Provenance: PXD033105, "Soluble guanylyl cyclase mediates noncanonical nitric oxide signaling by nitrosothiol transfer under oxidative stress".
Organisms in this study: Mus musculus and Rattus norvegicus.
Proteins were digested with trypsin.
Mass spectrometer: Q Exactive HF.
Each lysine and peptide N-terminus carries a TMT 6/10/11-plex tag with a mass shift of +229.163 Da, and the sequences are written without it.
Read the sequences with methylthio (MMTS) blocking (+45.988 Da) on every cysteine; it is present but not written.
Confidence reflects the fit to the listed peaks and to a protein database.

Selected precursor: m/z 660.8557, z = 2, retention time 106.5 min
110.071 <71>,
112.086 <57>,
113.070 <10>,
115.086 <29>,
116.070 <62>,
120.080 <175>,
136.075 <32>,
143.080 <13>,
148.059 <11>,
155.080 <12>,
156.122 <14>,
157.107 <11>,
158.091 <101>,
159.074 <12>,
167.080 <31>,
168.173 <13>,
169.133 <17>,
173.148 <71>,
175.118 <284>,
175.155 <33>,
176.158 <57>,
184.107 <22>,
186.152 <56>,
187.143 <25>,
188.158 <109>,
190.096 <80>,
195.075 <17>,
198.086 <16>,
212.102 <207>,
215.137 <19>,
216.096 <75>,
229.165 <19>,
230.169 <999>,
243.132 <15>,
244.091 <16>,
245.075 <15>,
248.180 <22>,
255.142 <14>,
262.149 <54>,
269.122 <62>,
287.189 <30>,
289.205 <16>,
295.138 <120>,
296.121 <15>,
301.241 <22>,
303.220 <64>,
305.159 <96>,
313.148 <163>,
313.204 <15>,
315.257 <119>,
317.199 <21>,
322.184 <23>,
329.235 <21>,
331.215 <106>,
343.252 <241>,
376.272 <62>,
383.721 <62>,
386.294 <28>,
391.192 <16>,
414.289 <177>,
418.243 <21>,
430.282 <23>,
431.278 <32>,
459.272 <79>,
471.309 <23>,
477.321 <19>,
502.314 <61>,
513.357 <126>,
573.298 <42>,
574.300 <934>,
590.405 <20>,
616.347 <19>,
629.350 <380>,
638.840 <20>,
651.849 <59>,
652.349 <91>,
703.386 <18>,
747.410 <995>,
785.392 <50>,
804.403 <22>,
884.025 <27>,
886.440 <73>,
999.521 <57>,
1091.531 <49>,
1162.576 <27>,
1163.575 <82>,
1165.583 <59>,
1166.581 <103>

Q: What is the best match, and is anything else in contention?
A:
- TQDPNTIFR [confident, 99%]

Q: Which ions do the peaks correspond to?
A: imm(R-NH3) (112.086); imm(F) (120.080); y1-H2O (157.107); y1-NH3 (158.091); y1 (175.118); int(PN-CO) (184.107); int(TI-CO) (187.143); int(NT-H2O) (198.086); int(PN) (212.102); int(TI) (215.137); int(NT) (216.096); tag ion (230.169); int(QD) (244.091); int(PNT-H2O) (295.138); a1 (303.220); y2-NH3 (305.159); int(PNT) (313.148); y2 (322.184); b1 (331.215); y3-NH3 (418.243); a2 (431.278); b2 (459.272); int(PNTIF) (573.298); b3 (574.300); precursor-H2O++ (651.849); precursor-H2O++ M+1 (652.349); y6 (747.410); b5 (785.392); b6 (886.440); b7 (999.521)

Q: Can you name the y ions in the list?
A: y1, y2 and y6.

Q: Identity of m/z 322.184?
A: The peak at m/z 322.184 is the ion y2, which here means the last 2 residues (FR), charge 1+.

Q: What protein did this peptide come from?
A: Ras GTPase-activating protein 3 (Rasa3, Q60790, Mus musculus), residues 363 to 371 (other genes whose proteins hold it: 1).

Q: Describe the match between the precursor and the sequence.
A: Using the theoretical m/z of 660.8591, one obtains an error of -5.2 ppm.